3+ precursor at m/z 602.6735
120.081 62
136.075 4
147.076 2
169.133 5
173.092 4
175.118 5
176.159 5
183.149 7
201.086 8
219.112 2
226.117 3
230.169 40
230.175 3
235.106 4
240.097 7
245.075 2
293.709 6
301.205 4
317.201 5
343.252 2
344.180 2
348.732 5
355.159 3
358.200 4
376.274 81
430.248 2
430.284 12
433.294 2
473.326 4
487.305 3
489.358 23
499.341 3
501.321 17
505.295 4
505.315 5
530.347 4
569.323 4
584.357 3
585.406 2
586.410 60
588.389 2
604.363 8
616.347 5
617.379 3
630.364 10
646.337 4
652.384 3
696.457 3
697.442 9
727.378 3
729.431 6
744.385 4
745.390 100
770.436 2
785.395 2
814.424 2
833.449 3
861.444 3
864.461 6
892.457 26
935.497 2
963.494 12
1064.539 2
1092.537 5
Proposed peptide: (tmt)-SLAEDFAEQPIK(tmt) [secure]
Monoisotopic mass: 1804.9977 Da | Precursor mass error: +0.6 ppm | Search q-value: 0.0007 | Source protein: Hypoxia up-regulated protein 1 (HYOU1, Q9Y4L1) | Residues: 159-170 | Organism: Homo sapiens | Stretches of unproven order: none
Interpreted peaks: y1 (376.274) | y2 (489.358) | y3 (586.410) | y3^2+ (293.709) | b1 (317.201) | b2 (430.284) | b3 (501.321) | b4 (630.364) | b5 (745.390) | b6 (892.457) | b7 (963.494) | b8 (1092.537) | y4-H2O (696.457) | y4-NH3 (697.442) | b5-H2O (727.378) | a3 (473.326) | a6 (864.461) | a7 (935.497) | a8 (1064.539) | int AE-CO (173.092) | int AE (201.086) | int FA (219.112) | int QP (226.117) | int ED (245.075) | int EQP (355.159) | immonium F (120.081) | whole tag (230.169)

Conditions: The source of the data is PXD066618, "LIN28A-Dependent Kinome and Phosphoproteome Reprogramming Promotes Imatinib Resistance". Sample origin: Homo sapiens. Conditions of this sample: material: cells; medium: IMDM with GlutaMAX and 10% fetal bovine serum; extract: pSer/pThr phosphopeptides (Ti4+-IMAC). Proteolytic enzyme: trypsin. Mass spectrometer Q Exactive Plus, fragmentation HCD.